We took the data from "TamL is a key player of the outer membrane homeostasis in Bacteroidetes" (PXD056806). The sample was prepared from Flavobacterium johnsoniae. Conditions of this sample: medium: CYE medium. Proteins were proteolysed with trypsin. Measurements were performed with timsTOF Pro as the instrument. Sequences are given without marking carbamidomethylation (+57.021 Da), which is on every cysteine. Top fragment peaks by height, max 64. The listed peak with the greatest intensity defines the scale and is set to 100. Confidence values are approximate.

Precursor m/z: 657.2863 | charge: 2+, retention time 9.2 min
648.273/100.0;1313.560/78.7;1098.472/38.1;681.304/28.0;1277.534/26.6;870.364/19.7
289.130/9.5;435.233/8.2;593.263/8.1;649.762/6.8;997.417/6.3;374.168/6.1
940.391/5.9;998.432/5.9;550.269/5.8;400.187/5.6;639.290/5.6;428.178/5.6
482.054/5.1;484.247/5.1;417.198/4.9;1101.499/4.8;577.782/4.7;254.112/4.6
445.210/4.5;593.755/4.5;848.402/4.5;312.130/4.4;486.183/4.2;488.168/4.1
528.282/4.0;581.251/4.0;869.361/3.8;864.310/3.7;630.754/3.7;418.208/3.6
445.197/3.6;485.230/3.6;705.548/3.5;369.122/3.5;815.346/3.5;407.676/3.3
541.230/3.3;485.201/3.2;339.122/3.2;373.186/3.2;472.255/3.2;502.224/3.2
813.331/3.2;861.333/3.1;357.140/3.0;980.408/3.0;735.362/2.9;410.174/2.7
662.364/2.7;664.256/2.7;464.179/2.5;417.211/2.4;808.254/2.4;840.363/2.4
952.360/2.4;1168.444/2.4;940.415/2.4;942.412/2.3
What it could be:
1) QSTGAGMMDCKK, 99%
Formula: C50H88N16O19S3; Mass error: +0.5 ppm; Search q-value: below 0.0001; From protein: Elongation factor Ts (tsf, A5FJI4); Residues: 14-25; Residues whose order the peaks leave open: C10-K12
Fragment ions:
648.273/100.0 [prec-H2O++];1313.560/78.7 [prec+];1098.472/38.1 [y10+];681.304/28.0 [y5+];1277.534/26.6 [?];870.364/19.7 [?]
289.130/9.5 [int. CK];435.233/8.2 [y3+];593.263/8.1 [y11++];649.762/6.8 [?];997.417/6.3 [y9+];374.168/6.1 [b4+]
940.391/5.9 [?];998.432/5.9 [?];550.269/5.8 [y4+];400.187/5.6 [?];639.290/5.6 [?];428.178/5.6 [b5-NH3+]
482.054/5.1 [?];484.247/5.1 [?];417.198/4.9 [?];1101.499/4.8 [?];577.782/4.7 [?];254.112/4.6 [?]
445.210/4.5 [b5+];593.755/4.5 [?];848.402/4.5 [?];312.130/4.4 [?];486.183/4.2 [?];488.168/4.1 [?]
528.282/4.0 [?];581.251/4.0 [?];869.361/3.8 [y7+];864.310/3.7 [?];630.754/3.7 [?];418.208/3.6 [y3-NH3+]
445.197/3.6 [?];485.230/3.6 [?];705.548/3.5 [?];369.122/3.5 [?];815.346/3.5 [?];407.676/3.3 [?]
541.230/3.3 [y10-NH3++];485.201/3.2 [b6-NH3+];339.122/3.2 [?];373.186/3.2 [?];472.255/3.2 [?];502.224/3.2 [b6+]
813.331/3.2 [?];861.333/3.1 [b9-H2O+];357.140/3.0 [b4-NH3+];980.408/3.0 [y9-NH3+];735.362/2.9 [?];410.174/2.7 [?]
662.364/2.7 [?];664.256/2.7 [?];464.179/2.5 [?];417.211/2.4 [a5+];808.254/2.4 [?];840.363/2.4 [?]
952.360/2.4 [?];1168.444/2.4 [?];940.415/2.4 [y8+];942.412/2.3 [?]